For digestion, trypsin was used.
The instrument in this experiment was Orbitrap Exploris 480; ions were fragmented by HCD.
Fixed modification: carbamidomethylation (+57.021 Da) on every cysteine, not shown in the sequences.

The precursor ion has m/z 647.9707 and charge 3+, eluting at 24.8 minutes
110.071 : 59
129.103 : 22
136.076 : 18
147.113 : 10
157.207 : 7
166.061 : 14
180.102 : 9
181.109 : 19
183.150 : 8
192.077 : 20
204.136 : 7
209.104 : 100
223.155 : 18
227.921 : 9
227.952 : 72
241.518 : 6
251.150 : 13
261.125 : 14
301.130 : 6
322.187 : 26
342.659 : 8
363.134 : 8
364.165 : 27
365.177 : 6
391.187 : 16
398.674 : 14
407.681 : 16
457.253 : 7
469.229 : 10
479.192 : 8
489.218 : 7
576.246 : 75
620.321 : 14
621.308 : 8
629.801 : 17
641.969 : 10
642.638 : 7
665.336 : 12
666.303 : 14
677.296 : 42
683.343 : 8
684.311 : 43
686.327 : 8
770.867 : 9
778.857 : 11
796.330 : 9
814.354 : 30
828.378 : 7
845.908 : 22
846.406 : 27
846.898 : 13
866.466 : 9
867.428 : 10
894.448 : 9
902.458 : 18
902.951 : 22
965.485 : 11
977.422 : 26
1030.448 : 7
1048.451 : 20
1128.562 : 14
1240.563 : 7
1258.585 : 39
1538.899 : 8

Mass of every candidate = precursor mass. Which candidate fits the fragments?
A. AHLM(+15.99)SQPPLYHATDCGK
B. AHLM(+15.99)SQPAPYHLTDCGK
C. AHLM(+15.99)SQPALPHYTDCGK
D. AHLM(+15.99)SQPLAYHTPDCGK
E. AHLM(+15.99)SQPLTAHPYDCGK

Choice D, AHLM(+15.99)SQPLAYHTPDCGK. The b and y ions that match come to 12 for A, 12 for B, 15 for C, 22 for D and 14 for E.

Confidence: 0.99
Peak labels:
b2: 209.104
y5: 576.246
Imm-H: 110.071
b6: 684.311
y6: 677.296
y11: 1258.585
y7: 814.354
y3: 364.165
y8: 977.422
b3: 322.187
y1-H2O: 129.103
y9: 1048.451
a2: 181.109
Imm-Y: 136.076
HL-CO internal: 223.155
y11²⁺: 629.801
y7²⁺: 407.681
b7²⁺: 391.187
b6-H2O: 666.303
y7-H2O²⁺: 398.674
LM(+15.99) internal: 261.125
b10: 1128.562
HL internal: 251.150
b9: 965.485
y1: 147.113
p-H2O³⁺: 641.969
b4: 469.229
b8: 894.448
y7-H2O: 796.330
M(+15.99)SQ internal: 363.134
b6²⁺: 342.659
y4: 479.192
y8²⁺: 489.218
y11-H2O: 1240.563
y9-H2O: 1030.448
y2: 204.136
YH internal: 301.130